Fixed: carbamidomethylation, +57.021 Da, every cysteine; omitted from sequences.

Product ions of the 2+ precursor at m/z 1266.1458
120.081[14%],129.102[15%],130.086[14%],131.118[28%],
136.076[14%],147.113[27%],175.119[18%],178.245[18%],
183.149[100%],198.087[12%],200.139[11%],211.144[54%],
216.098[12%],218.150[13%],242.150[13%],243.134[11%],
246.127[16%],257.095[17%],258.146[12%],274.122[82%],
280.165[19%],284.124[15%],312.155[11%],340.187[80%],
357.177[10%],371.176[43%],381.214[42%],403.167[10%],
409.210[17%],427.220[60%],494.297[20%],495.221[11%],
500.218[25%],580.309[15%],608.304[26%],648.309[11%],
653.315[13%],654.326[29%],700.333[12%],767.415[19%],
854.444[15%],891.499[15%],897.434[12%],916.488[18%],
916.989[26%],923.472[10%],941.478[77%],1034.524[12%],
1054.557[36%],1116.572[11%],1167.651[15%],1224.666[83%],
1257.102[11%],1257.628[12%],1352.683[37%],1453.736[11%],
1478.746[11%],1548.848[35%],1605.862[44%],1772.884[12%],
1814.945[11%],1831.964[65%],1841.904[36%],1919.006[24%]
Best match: LCPIESPEGPNIGLISSLCLYAK - firm
Modified residues: only the fixed ones
Calculated monoisotopic mass: 2530.2811 Da
Precursor mass error: -1.6 ppm
Intensity explained: 75%
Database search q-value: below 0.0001
Organism: Prevotella intermedia
Order not shown by the fragments: L1-C2, I4-E5, P7-E8, P10-I12
Peaks accounted for: 183.149 -> int(PI-CO), 1224.666 -> y11, 274.122 -> b2, 340.187 -> int(PIE), 941.478 -> y8, 1831.964 -> y17, 427.220 -> int(PIES), 211.144 -> int(PI), 1605.862 -> y15, 371.176 -> b3, 381.214 -> y3, 1054.557 -> y9, 1548.848 -> y14, 654.326 -> y5, 147.113 -> y1, 916.989 -> y17^2 iso1, 608.304 -> int(PEGPNI), 500.218 -> int(CPIE), 1919.006 -> y18, 494.297 -> y4, 767.415 -> y6, 916.488 -> y17^2, 246.127 -> a2, 284.124 -> int(PEG), 854.444 -> y7, 129.102 -> y1-H2O, 1167.651 -> y10, 130.086 -> y1-NH3, 136.076 -> Y immonium, 218.150 -> y2, 653.315 -> int(PIESPE), 700.333 -> b6, 1257.628 -> prec-NH3^2, 243.134 -> int(IE), 495.221 -> int(PEGPN), 200.139 -> y2-H2O, 1814.945 -> y17-NH3, 923.472 -> y8-H2O

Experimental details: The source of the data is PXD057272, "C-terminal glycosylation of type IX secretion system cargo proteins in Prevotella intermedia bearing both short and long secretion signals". The sample originates from Prevotella intermedia ATCC 25611 = DSM 20706. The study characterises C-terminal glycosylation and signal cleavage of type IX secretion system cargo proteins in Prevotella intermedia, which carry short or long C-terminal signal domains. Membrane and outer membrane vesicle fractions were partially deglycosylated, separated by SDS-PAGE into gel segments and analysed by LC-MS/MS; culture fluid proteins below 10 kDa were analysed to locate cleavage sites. Experimental condition: strain: ATCC 25611; medium: brain-heart infusion and tryptic soy broth with hemin, vitamin K and cysteine; time: 24 h growth. Proteins were proteolysed with trypsin. Which instrument? Orbitrap Fusion Lumos.